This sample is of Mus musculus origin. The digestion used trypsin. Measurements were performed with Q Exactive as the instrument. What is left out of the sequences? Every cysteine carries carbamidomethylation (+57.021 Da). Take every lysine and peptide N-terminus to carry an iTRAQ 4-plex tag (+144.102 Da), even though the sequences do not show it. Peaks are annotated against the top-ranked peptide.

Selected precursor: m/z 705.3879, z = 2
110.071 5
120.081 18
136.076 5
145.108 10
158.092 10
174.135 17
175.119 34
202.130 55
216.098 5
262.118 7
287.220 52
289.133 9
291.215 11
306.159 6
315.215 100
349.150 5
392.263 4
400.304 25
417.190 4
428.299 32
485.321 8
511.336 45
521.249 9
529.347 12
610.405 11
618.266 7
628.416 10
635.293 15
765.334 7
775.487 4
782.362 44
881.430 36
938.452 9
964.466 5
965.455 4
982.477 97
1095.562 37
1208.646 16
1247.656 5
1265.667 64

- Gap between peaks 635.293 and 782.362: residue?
  The distance between the peaks is 147.069, which fits the residue mass of phenylalanine (F), 147.068.

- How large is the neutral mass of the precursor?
  The expression (m/z − 1.00728) × 2 evaluates to 1408.761 Da.

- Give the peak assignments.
  120.081 → Imm-F
145.108 → cleaved tag
158.092 → y1-NH3
174.135 → a1
175.119 → y1
202.130 → b1
216.098 → internal SQ
262.118 → internal FN
287.220 → a2
289.133 → y2-NH3
306.159 → y2
315.215 → b2
349.150 → internal FNS
400.304 → a3
417.190 → y3-NH3
428.299 → b3
511.336 → b4-H2O
521.249 → y4
529.347 → b4
610.405 → b5-H2O
618.266 → y5-NH3
628.416 → b5
635.293 → y5
765.334 → y6-NH3
775.487 → b6
782.362 → y6
881.430 → y7
964.466 → y8-H2O
965.455 → y8-NH3
982.477 → y8
1095.562 → y9
1208.646 → y10

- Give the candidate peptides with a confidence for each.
  GLITVFNSQMR (prob. 0.99)

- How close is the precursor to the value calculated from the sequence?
  The deviation from the calculated m/z of 705.3882 is -0.4 ppm.

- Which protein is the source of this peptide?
  WD repeat domain 64 (Wdr64, E9QM22), residues 153 to 163.

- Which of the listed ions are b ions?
  b1, b2, b3, b4, b5 and b6.

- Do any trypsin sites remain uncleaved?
  None were missed.